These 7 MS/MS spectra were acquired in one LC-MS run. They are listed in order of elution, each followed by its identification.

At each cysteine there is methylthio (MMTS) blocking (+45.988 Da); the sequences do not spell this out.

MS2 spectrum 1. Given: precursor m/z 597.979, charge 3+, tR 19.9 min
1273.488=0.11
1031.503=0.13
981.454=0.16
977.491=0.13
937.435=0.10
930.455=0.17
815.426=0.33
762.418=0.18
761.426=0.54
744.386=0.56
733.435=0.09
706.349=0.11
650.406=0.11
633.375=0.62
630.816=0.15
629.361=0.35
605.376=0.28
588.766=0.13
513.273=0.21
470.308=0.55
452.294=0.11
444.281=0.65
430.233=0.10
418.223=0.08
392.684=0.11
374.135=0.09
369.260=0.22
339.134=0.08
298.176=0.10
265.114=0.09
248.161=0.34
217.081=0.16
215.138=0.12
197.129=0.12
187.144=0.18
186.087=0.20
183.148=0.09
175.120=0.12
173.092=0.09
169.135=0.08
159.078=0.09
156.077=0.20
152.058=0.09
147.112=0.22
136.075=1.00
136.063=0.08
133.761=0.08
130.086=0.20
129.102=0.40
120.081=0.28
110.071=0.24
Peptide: RLVTYQTDAN[Deamidated]GQPVTK
Estimated probability: 0.99
What each peak is: 147.112 y(1)+, 248.161 y(2)+, 444.281 y(4)+, 629.361 y(6)+, 744.386 y(7)+, 815.426 y(8)+, 930.455 y(9)+, 1031.503 y(10)+, 369.260 b(3)+, 470.308 b(4)+, 633.375 b(5)+, 761.426 b(6)+, 977.491 b(8)+, 129.102 y(1)-H2O+, 130.086 y(1)-NH3+, 452.294 b(4)-H2O+, 605.376 a(5)+, 733.435 a(6)+, 169.135 PV-CO internal, 186.087 GQ internal, 197.129 PV internal, 217.081 TD internal, 298.176 PVT internal, 136.075 immonium Y

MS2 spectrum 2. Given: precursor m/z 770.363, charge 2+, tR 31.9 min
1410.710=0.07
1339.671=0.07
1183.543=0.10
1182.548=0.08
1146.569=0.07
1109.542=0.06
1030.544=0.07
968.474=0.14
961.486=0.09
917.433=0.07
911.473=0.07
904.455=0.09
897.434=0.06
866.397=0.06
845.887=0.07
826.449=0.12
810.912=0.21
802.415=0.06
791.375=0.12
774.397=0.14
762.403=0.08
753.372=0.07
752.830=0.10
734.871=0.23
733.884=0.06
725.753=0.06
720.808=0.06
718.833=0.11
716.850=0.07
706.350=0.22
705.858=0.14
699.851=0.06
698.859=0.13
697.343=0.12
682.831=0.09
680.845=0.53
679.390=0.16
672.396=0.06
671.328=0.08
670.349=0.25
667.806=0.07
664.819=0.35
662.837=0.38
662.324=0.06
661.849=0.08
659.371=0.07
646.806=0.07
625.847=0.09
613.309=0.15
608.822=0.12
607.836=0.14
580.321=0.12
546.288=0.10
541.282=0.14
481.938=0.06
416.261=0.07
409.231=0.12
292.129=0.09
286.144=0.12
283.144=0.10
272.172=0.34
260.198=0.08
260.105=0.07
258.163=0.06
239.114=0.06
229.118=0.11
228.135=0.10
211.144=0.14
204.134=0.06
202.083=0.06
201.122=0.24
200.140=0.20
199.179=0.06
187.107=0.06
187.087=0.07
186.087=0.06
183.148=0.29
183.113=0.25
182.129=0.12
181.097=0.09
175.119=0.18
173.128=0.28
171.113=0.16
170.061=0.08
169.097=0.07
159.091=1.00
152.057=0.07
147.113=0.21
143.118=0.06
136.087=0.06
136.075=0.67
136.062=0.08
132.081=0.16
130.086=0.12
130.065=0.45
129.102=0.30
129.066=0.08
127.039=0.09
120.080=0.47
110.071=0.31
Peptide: DLGADYLEMDLQR picked at isotope +1
Estimated probability: 0.90
What each peak is: 175.119 y(1)+, 416.261 y(3)+, 662.324 y(5)+, 791.375 y(6)+, 904.455 y(7)+, 1182.548 y(9)+, 229.118 b(2)+, 286.144 b(3)+, 646.806 y(11)-H2O++, 201.122 a(2)+, 136.075 immonium Y, 1183.543 y(9)+ 13C

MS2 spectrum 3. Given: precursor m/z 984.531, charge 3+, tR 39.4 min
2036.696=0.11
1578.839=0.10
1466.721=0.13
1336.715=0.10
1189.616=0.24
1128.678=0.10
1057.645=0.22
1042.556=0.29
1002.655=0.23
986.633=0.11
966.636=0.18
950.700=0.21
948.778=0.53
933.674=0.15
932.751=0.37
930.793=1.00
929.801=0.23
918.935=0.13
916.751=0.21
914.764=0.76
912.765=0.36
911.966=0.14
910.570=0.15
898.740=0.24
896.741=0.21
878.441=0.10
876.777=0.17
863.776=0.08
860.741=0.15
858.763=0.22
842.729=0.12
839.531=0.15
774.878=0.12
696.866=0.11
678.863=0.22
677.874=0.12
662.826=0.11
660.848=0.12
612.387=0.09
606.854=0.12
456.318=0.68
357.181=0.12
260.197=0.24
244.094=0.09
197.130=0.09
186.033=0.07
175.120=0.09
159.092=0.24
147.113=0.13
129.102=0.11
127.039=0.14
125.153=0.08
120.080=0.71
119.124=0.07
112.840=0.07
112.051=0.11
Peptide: RAGLTISDIDFFELNEAFAAQALPVLK picked at isotope +2
Estimated probability: 0.90
What each peak is: 147.113 y(1)+, 260.197 y(2)+, 456.318 y(4)+, 839.531 y(8)+, 910.570 y(9)+, 1057.645 y(10)+, 1128.678 y(11)+, 612.387 b(6)+, 1042.556 b(10)+, 1189.616 b(11)+, 1336.715 b(12)+, 1578.839 b(14)+, 129.102 y(1)-H2O+, 677.874 y(13)-NH3++, 120.080 immonium F

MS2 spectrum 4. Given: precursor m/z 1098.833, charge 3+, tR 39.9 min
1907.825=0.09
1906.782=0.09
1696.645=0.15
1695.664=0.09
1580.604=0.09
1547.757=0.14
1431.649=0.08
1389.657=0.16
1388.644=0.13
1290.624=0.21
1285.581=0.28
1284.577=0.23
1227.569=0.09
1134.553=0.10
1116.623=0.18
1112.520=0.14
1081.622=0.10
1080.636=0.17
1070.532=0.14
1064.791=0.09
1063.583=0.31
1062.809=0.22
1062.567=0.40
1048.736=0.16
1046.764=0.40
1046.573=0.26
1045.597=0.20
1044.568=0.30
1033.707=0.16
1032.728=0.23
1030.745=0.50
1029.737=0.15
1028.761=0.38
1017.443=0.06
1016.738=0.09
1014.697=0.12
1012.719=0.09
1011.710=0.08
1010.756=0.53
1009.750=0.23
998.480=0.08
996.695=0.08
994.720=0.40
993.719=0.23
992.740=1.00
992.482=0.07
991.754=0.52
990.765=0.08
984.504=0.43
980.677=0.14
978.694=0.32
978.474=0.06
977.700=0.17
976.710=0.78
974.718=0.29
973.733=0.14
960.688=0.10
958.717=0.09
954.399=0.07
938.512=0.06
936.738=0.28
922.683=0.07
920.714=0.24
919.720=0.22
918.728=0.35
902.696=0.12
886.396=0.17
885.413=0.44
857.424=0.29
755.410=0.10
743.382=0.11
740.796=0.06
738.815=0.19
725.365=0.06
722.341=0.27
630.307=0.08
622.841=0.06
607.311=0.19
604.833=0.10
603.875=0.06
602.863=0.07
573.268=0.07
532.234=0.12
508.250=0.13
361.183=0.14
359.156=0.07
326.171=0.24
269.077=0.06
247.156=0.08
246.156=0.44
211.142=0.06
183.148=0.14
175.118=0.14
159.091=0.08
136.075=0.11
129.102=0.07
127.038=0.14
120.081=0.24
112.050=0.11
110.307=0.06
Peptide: DKDTIGLNPFTGEPIDCFGDNLYDVFDAR picked at isotope +1
Estimated probability: 0.99
What each peak is: 175.118 y(1)+, 246.156 y(2)+, 361.183 y(3)+, 508.250 y(4)+, 607.311 y(5)+, 722.341 y(6)+, 885.413 y(7)+, 998.480 y(8)+, 1112.520 y(9)+, 1227.569 y(10)+, 1284.577 y(11)+, 1431.649 y(12)+, 1695.664 y(14)+, 1017.443 y(27)+++, 359.156 b(3)+, 630.307 b(6)+, 743.382 b(7)+, 857.424 b(8)+, 1388.644 b(13)+, 725.365 b(7)-H2O+, 120.081 immonium F, 136.075 immonium Y, 1285.581 y(11)+ 13C, 1389.657 b(13)+ 13C

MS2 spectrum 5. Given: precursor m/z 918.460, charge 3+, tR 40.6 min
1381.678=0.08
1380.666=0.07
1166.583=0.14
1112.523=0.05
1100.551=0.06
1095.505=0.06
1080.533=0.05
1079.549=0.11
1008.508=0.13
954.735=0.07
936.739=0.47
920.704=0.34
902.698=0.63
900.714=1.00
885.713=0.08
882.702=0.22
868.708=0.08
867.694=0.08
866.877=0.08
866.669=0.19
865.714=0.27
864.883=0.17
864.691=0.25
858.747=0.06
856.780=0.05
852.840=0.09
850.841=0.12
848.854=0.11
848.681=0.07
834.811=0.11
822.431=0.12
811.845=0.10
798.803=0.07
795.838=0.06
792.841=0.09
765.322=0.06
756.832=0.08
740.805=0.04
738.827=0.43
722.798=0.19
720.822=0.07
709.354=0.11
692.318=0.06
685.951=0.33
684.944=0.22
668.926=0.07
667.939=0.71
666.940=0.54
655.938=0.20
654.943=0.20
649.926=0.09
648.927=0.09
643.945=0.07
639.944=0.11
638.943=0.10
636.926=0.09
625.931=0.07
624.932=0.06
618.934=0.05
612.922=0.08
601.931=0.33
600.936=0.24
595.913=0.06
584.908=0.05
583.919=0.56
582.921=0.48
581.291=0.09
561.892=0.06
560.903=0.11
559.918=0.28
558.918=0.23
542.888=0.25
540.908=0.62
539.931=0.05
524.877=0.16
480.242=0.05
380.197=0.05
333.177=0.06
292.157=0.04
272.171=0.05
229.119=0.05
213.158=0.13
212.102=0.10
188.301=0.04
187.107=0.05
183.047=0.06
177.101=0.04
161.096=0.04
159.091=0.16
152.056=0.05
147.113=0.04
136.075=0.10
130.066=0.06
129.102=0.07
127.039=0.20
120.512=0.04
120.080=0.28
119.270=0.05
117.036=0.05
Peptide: IVMPNPASSGTGFLDVSAWLQTFGEK picked at isotope +1
Estimated probability: 0.90
What each peak is: 147.113 y(1)+, 333.177 y(3)+, 480.242 y(4)+, 581.291 y(5)+, 709.354 y(6)+, 822.431 y(7)+, 1008.508 y(8)+, 1079.549 y(9)+, 1166.583 y(10)+, 1380.666 y(12)+, 213.158 b(2)+, 1112.523 b(12)+, 129.102 y(1)-H2O+, 130.066 y(2)-NH3++, 692.318 y(6)-NH3+, 1095.505 b(12)-NH3+, 120.080 immonium F, 159.091 immonium W, 1381.678 y(12)+ 13C

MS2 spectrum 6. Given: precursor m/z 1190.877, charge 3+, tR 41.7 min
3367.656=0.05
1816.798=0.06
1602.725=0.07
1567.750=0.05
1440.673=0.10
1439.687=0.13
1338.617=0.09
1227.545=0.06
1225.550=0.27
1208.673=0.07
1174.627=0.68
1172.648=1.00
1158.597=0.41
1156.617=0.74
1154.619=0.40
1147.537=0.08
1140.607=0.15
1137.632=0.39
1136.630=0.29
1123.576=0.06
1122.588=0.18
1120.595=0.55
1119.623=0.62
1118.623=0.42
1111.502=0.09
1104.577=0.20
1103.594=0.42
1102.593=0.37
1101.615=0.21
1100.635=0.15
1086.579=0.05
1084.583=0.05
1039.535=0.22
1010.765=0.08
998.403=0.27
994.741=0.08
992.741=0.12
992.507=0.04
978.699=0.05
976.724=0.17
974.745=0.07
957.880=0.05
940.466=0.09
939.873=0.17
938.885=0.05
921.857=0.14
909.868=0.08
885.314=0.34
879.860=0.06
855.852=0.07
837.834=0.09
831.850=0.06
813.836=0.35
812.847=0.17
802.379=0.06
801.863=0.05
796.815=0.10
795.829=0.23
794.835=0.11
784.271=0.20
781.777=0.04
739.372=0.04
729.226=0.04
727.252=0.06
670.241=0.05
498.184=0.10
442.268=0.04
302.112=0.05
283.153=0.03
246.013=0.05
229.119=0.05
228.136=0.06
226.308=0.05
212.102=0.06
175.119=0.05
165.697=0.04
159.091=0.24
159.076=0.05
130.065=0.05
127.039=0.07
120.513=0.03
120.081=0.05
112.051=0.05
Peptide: LGTFNGHGGVIWCLDVDWQSINLITGGGDSSCR picked at isotope +1
Estimated probability: 0.90
What each peak is: 175.119 y(1)+, 498.184 y(4)+, 670.241 y(6)+, 727.252 y(7)+, 784.271 y(8)+, 885.314 y(9)+, 998.403 y(10)+, 1111.502 y(11)+, 1225.550 y(12)+, 1338.617 y(13)+, 940.466 b(10)+, 120.081 immonium F, 159.091 immonium W

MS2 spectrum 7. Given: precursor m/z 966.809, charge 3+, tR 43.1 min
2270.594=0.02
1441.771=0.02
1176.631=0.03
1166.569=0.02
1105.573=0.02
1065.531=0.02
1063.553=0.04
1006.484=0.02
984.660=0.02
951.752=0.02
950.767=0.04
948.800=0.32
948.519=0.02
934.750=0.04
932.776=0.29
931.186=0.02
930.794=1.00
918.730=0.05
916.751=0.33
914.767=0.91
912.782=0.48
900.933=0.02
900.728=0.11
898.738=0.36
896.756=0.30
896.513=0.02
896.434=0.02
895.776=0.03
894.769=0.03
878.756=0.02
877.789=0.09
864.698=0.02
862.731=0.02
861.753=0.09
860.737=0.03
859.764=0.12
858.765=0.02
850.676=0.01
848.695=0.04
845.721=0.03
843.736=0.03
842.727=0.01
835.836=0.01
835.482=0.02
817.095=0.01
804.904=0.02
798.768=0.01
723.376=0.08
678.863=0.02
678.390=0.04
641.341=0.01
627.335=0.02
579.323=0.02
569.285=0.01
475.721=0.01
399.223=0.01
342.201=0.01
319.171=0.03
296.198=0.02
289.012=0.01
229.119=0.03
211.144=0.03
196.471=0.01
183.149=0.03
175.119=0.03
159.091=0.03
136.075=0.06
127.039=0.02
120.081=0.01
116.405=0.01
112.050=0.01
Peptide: VELLGDIPIPECMTYLDNGVVFIGSR picked at isotope +2
Estimated probability: 0.85
What each peak is: 175.119 y(1)+, 319.171 y(3)+, 579.323 y(5)+, 678.390 y(6)+, 948.519 y(9)+, 1063.553 y(10)+, 229.119 b(2)+, 342.201 b(3)+, 627.335 b(6)+, 1176.631 b(11)+, 120.081 immonium F, 136.075 immonium Y

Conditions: The digest was prepared with trypsin. Instrument: Orbitrap Exploris 480; fragmentation: HCD.